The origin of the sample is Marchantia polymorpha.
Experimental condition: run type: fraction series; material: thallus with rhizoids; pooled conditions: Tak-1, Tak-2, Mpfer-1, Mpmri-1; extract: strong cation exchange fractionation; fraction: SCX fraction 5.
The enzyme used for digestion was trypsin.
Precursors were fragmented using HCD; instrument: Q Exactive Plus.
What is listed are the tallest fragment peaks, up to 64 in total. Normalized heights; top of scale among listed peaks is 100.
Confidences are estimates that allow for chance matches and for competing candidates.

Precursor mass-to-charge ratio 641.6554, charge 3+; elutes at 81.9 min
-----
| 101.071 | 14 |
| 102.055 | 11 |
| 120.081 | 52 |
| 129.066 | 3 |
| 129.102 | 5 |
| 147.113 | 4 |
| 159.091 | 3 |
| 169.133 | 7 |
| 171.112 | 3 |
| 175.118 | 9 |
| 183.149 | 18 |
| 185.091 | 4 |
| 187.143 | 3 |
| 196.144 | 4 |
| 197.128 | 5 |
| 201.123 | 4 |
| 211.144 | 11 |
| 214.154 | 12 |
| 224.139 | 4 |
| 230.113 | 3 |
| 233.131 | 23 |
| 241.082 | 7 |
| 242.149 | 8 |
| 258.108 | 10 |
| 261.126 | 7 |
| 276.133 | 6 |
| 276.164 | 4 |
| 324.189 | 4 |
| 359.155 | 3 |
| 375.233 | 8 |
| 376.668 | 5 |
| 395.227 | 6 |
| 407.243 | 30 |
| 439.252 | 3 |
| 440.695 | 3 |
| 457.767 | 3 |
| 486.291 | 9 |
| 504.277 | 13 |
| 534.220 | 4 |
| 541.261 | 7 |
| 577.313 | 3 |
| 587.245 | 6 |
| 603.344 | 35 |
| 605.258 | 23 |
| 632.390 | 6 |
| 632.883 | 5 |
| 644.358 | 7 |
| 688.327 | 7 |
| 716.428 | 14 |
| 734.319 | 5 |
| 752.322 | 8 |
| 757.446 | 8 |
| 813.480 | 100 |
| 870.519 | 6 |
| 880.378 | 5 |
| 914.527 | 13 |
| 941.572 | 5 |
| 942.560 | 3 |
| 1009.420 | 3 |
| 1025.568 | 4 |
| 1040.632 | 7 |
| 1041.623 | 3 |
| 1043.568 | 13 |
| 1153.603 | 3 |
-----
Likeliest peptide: M[Oxidation]IGTDAFQETPIVEVTR
Match confidence: 99%
Not ruled out: n/a
Modified residues: oxidation on M1 | Chemical formula: C83H135N21O29S | Explained intensity: 76% | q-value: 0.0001 | Observed mass: 1921.944 Da
What each peak is:
immonium Q	101.07
immonium E	102.06
immonium F	120.08
int IG	171.11
y1+	175.12
int PI-CO	183.15
b2-CH4SO+	197.13
int VT	201.12
int PI	211.14
int QE-CO	230.11
a2+	233.13
int QE	258.11
b2+	261.13
int FQ	276.13
y2+	276.16
int QET	359.16
y3+	375.23
y7++	407.24
int PIVE	439.25
y8++	457.77
y4+	504.28
b5+	534.22
b6-CH4SO+	541.26
y10-H2O++	577.31
b6-H2O+	587.25
y5+	603.34
b6+	605.26
b7-CH4SO+	688.33
y6+	716.43
b7-H2O+	734.32
b7+	752.32
y7+	813.48
b8+	880.38
y8+	914.53
b9+	1009.42
y9+	1043.57